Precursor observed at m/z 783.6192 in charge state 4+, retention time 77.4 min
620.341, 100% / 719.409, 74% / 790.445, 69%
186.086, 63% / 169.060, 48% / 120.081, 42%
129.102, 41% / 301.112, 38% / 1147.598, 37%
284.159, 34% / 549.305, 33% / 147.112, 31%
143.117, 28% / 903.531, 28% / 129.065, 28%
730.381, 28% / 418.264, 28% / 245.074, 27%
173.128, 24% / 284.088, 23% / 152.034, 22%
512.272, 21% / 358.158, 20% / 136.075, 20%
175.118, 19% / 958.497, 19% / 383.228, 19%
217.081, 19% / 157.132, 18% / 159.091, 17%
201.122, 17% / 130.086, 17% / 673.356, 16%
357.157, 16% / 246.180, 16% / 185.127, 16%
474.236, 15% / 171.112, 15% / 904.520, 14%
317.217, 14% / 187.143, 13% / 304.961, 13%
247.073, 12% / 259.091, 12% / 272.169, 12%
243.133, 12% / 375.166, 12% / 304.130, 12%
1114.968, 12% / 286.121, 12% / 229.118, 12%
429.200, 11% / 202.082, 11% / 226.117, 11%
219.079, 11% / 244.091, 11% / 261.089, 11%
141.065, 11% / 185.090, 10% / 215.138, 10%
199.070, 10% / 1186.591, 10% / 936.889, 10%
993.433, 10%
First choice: GQDMETEAHQNKLEEMIN(+0.98)ELAVAMTAVK
How sure: toss-up, 45%
Runners-up: GQDMETEAHQN(+0.98)KLEEMINELAVAMTAVK (long shot, 35%)
Too few site-determining ions to place the modification firmly.
Precursor neutral mass: 3130.448 Da
Fragment ions, taking the likeliest candidate:
m/z 129.10: y1-18
m/z 130.09: y1-17
m/z 143.12: internal AV-28
m/z 147.11: y1
m/z 157.13: internal LA-28
m/z 169.06: b2-17
m/z 171.11: internal AV
m/z 185.13: internal LA
m/z 186.09: b2
m/z 201.12: y4-17^2+
m/z 215.14: internal LE-28
m/z 217.08: internal N(+0.98)E-28
m/z 219.08: internal DM-28
m/z 229.12: internal IN(+0.98)
m/z 243.13: internal LE
m/z 244.09: internal QD
m/z 245.07: internal N(+0.98)E
m/z 246.18: y2
m/z 247.07: internal DM
m/z 259.09: internal EE
m/z 261.09: internal ME
m/z 284.09: b3-17
m/z 286.12: internal AMT-18
m/z 301.11: b3
m/z 304.13: internal AMT
m/z 317.22: y3
m/z 358.16: internal IN(+0.98)E
m/z 375.17: internal AMTA
m/z 418.26: y4
m/z 549.31: y5
m/z 620.34: y6
m/z 719.41: y7
m/z 790.45: y8
m/z 903.53: y9
m/z 1114.97: b19^2+
m/z 1147.60: y11

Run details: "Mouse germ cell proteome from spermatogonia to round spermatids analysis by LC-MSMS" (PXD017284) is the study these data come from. This one is from Mus musculus. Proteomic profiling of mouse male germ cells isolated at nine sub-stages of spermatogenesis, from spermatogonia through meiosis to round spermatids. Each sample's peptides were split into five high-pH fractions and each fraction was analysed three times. Enzyme used for proteolysis: trypsin. Acquisition details: instrument Q Exactive HF, fragmentation HCD.